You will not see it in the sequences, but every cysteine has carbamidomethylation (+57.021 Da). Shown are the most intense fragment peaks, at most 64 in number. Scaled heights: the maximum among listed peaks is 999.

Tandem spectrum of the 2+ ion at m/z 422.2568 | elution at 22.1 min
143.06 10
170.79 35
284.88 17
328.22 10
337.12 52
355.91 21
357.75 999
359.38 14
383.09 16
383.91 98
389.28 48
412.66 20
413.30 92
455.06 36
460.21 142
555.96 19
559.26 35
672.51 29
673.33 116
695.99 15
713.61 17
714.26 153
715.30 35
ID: GINVATIR, 0.99
Molecular formula: C36H66N12O11; Precursor mass error: +1.9 ppm; Share of listed intensity explained: 33%; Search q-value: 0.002; From protein: Phenylalanine--tRNA ligase beta subunit (pheT, A0A2T5IKM8); Species: Trichococcus patagoniensis; Measured neutral mass: 842.499 Da; Residues the ladder does not order: G1-I2, T6-R8
Annotated peaks: 460.21 is y4, 673.33 is y6, 383.91 is b4, 413.30 is prec-H2O²⁺, 337.12 is y6²⁺, 389.28 is y3, 455.06 is b5, 559.26 is y5, 170.79 is b2, 355.91 is a4

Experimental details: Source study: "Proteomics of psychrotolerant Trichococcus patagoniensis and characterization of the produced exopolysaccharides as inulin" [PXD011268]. Sample organism: Trichococcus patagoniensis. Conditions of this sample: strain: DSM 18806T; material: cells; treatment: growth at 0 °C; extract: French press lysate, in-gel tryptic digest; fraction: gel slice a. Digestion: trypsin. Fragmentation was carried out by CID, with LTQ Orbitrap as the instrument. Expect fragment mass errors of up to 0.5 m/z.